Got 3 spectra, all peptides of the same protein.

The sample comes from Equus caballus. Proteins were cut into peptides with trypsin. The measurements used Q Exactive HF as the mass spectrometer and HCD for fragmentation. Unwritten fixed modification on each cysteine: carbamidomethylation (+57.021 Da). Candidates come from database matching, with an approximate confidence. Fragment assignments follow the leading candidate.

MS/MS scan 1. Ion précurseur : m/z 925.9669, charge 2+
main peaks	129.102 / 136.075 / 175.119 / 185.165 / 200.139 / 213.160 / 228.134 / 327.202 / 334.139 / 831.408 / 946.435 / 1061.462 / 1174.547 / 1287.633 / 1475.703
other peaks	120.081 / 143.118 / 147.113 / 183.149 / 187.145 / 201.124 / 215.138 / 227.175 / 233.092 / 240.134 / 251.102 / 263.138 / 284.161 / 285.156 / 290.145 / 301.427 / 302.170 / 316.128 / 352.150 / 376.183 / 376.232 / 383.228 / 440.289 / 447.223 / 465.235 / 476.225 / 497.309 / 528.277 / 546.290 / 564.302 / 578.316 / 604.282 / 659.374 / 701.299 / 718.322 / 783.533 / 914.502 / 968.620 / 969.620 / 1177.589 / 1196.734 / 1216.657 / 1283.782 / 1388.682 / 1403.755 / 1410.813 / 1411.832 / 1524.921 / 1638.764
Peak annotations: {"136.075": "Imm-Y", "175.119": "y1", "185.165": "a2", "187.145": "internal TL-CO", "200.139": "internal LN-CO", "213.160": "b2", "215.138": "internal TL", "227.175": "internal LI", "228.134": "internal LN", "233.092": "internal YS-H2O", "251.102": "internal YS", "263.138": "internal VY", "284.161": "internal STL-H2O", "290.145": "y2", "302.170": "internal STL", "334.139": "internal YST-H2O", "352.150": "internal YST", "465.235": "internal YSTL", "476.225": "y3", "546.290": "b5-H2O", "564.302": "b5", "604.282": "y4", "659.374": "b6-H2O", "701.299": "y5-NH3", "718.322": "y5", "831.408": "y6", "946.435": "y7", "1061.462": "y8", "1174.547": "y9", "1287.633": "y10", "1388.682": "y11", "1475.703": "y12", "1638.764": "y13"}
Sequences that fit:
* LVYSTLIDDLNQWDR | 99%

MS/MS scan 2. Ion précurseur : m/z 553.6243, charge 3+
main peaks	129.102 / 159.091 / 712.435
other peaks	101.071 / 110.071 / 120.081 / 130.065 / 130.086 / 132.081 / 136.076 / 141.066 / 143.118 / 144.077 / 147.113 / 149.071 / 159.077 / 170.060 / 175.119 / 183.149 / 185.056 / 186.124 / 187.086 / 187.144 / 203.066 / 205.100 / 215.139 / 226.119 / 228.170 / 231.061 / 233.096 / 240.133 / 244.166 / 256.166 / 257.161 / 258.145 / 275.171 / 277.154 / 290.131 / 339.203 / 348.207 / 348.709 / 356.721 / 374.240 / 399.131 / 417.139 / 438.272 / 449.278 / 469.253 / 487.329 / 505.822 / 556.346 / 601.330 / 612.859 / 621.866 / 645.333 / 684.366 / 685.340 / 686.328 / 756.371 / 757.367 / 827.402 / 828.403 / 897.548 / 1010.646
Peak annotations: {"101.071": "Imm-Q", "129.102": "y1-H2O", "130.086": "y1-NH3", "147.113": "y1", "159.091": "Imm-W", "186.124": "internal GK", "187.144": "internal TL-CO", "203.066": "a2", "205.100": "internal MT-CO", "215.139": "internal TL", "226.119": "internal PQ", "231.061": "b2", "233.096": "internal MT", "244.166": "y4²⁺", "257.161": "y2-H2O", "258.145": "y2-NH3", "275.171": "y2", "339.203": "internal PQI", "348.207": "y6-NH3²⁺", "356.721": "y6²⁺", "374.240": "y3", "399.131": "b3-H2O", "417.139": "b3", "438.272": "internal PQIV", "449.278": "y8²⁺", "487.329": "y4", "505.822": "y9²⁺", "556.346": "y10²⁺", "612.859": "y11-H2O²⁺", "621.866": "y11²⁺", "712.435": "y6", "897.548": "y8", "1010.646": "y9"}
Sequences that fit:
* DDWMTLGKPQIVQK | 99%

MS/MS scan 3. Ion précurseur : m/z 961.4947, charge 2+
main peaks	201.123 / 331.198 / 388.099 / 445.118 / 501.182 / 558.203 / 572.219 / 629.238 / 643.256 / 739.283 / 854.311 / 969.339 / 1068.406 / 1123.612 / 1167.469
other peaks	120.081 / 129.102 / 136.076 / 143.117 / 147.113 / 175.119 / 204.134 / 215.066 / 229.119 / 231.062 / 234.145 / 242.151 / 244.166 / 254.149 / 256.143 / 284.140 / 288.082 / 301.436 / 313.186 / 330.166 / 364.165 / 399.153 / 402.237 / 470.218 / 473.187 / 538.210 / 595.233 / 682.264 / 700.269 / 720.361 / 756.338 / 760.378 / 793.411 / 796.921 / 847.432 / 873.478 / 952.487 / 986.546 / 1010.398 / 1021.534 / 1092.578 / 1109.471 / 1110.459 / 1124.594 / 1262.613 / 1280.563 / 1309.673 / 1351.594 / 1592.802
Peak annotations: {"129.102": "y1-H2O", "147.113": "y1", "201.123": "a2", "229.119": "b2", "234.145": "y2", "313.186": "y3-H2O", "330.166": "b3", "331.198": "y3", "402.237": "y4", "470.218": "internal PWW", "720.361": "internal PWWHI", "760.378": "y7", "796.921": "y13²⁺", "847.432": "y14²⁺", "873.478": "y8", "952.487": "precursor-H2O²⁺", "986.546": "y9", "1123.612": "y10", "1309.673": "y11", "1592.802": "y13"}
Sequences that fit:
* DITPWWHIITQEAPSK | 99%

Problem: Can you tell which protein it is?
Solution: Uncharacterized protein (LOC102148236, A0A9L0RG39).

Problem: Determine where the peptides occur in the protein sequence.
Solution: DDWMTLGKPQIVQK (38-51), LVYSTLIDDLNQWDR (154-168), DITPWWHIITQEAPSK (169-184).

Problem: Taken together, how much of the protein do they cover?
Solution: Residue count: 45 covered of 394 total (11%).